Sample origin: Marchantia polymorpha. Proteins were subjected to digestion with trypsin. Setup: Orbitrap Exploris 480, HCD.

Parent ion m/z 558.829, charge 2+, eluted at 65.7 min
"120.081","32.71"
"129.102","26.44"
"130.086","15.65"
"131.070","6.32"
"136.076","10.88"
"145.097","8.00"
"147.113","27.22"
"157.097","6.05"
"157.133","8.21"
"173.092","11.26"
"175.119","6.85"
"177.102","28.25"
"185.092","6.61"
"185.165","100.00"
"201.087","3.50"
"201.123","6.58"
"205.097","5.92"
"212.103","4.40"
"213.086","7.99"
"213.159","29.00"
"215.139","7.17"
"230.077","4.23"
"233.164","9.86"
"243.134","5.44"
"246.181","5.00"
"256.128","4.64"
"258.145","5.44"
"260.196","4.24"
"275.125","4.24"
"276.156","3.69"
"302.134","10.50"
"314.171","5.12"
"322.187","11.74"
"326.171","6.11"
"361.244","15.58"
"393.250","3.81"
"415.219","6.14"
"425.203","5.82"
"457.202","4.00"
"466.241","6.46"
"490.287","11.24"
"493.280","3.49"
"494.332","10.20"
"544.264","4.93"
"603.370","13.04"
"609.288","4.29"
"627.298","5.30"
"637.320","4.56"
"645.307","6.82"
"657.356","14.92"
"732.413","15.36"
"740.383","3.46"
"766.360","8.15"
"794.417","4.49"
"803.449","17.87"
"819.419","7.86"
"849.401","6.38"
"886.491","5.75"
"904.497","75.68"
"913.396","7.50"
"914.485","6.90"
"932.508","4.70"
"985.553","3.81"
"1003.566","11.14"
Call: IVTAEIETLK
P(correct): 99%
Mods: none; Molecular formula: C50H89N11O17; Calculated mass: 1115.6438 Da; Intensity explained: 59%; Bonds covered: 9 of 9; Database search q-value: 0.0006; Precursor neutral mass: 1115.643 Da; Order taken from the database: none
Peaks accounted for:
- 185.165: a2
- 904.497: y8
- 213.159: b2
- 147.113: y1
- 129.102: y1-H2O
- 803.449: y7
- 130.086: y1-NH3
- 361.244: y3
- 732.413: y6
- 603.370: y5
- 173.092: int(TA)
- 490.287: y4
- 1003.566: y9
- 302.134: int(TAE)
- 145.097: int(TA-CO)
- 215.139: int(TL)
- 201.123: int(VT)
- 415.219: int(TAEI)
- 886.491: y8-H2O
- 243.134: int(EI)
- 314.171: int(AEI)
- 260.196: y2
- 985.553: y9-H2O
- 201.087: int(AE)
- 493.280: y9-H2O²⁺